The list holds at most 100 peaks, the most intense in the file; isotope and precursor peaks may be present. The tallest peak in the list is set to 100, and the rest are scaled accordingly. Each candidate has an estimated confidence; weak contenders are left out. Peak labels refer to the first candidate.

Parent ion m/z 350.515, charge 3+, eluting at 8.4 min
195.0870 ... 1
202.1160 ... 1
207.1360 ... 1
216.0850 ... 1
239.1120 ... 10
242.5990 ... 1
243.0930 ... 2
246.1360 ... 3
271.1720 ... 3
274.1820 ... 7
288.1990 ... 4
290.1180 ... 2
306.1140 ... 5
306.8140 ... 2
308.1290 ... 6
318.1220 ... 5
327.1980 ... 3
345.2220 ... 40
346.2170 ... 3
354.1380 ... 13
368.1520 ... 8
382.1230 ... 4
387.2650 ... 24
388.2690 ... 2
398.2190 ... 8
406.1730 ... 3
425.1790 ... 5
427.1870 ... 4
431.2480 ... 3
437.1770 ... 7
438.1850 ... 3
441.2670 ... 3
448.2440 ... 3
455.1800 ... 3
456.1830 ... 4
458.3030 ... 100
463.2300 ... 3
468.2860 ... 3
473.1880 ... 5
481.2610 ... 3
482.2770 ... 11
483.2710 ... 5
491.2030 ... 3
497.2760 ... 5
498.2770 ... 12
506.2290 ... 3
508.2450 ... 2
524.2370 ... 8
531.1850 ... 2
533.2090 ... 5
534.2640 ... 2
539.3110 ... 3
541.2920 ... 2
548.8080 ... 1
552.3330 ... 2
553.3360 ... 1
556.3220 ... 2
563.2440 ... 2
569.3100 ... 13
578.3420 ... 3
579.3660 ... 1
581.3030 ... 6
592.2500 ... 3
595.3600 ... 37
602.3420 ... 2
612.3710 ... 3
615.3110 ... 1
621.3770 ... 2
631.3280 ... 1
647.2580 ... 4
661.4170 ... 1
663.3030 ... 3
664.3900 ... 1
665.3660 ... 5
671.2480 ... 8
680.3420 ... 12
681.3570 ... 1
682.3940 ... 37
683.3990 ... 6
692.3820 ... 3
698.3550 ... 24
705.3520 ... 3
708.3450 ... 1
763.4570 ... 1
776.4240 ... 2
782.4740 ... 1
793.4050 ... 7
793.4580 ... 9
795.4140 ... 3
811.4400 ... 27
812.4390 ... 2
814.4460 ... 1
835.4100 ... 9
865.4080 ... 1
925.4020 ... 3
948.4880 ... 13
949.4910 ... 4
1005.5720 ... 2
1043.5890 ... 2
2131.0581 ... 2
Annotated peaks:
  288.20 y(2) +RL
  387.27 y(3) +V
  458.30 y(4) +A
  595.36 y(5) +H
  682.39 y(6) +S
  811.44 y(7) +E
  948.49 y(8) +H
  239.11 b(2) +TH
  368.15 b(3) +E
  455.18 b(4) +S
  592.25 b(5) +H
  271.17 y(2)-NH3
  441.27 y(4)-NH3
  578.34 y(5)-NH3
  664.39 y(6)-H2O
  665.37 y(6)-NH3
  793.41 y(7)-H2O
  437.18 b(4)-H2O
  427.19 a(4)
  354.14 int. HES
  425.18 int. ESHA
  388.27 y(3) 13C
  438.19 b(4)-H2O 13C
  683.40 y(6) 13C
  812.44 y(7) 13C
  949.49 y(8) 13C
Possible sequences: {"THESHAVRL": "probable, 90%"}
Modifications: none
Molecular formula: C44H72N16O14
Share of listed intensity explained: 51%
Backbone bonds with an ion: 7 of 8
Organism: Homo sapiens

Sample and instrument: The sample comes from Homo sapiens. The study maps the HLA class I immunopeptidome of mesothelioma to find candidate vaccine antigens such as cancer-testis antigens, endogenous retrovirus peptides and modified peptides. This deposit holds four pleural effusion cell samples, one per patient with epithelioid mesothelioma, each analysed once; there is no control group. Sample conditions: material: pleural effusion cells; clinical group: epithelioid malignant pleural mesothelioma; extract: HLA class I peptides (W6/32 immunoprecipitation). Keep in mind that nobody digested this sample with a protease before measuring it. MS instrument: Bruker Daltonics timsTOF series.